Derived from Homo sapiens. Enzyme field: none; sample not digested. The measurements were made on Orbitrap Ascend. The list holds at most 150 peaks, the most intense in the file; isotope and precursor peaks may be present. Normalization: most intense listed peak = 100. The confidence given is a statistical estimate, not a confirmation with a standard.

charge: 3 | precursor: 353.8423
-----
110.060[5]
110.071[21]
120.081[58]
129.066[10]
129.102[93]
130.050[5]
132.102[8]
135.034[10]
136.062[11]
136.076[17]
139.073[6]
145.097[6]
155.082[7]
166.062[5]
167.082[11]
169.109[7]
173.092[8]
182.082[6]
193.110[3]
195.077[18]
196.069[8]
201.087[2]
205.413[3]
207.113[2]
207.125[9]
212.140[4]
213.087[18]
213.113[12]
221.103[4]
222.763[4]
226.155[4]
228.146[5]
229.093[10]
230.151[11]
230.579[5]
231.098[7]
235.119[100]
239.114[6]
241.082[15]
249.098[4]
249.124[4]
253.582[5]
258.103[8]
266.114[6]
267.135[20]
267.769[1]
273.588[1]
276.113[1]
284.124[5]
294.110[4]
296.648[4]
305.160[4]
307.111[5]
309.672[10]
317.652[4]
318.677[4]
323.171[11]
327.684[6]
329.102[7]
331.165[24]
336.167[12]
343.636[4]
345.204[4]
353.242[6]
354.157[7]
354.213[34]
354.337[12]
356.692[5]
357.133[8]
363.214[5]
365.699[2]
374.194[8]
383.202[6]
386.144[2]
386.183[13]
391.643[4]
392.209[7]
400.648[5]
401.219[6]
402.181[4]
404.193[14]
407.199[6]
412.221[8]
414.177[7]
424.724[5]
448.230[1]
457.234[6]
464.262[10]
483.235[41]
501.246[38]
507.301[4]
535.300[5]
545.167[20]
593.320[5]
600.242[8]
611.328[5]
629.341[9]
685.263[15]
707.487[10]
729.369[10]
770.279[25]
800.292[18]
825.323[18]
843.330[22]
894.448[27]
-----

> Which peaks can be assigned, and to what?
y(2) +TF (267.14); y(3) +H (404.19); y(4) +P (501.25); y(5) +K (629.34); y(6)^2 +T (365.70); y(7)^2 +A (401.22); y(2)-18 (249.12); y(3)-18 (386.18); y(4)-18 (483.24); y(5)-18 (611.33); y(6)-18^2 (356.69); y(7)-18^2 (392.21); b(2)-18 (241.08); a(2) (231.10); internal PHT (336.17); internal KPH (363.21); internal TKPH (464.26); immonium H (110.07); immonium F (120.08)

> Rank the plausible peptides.
EEATKPHTF, probability 99%

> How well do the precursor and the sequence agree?
The calculated value is m/z 353.8417, and the resulting error is +1.7 ppm.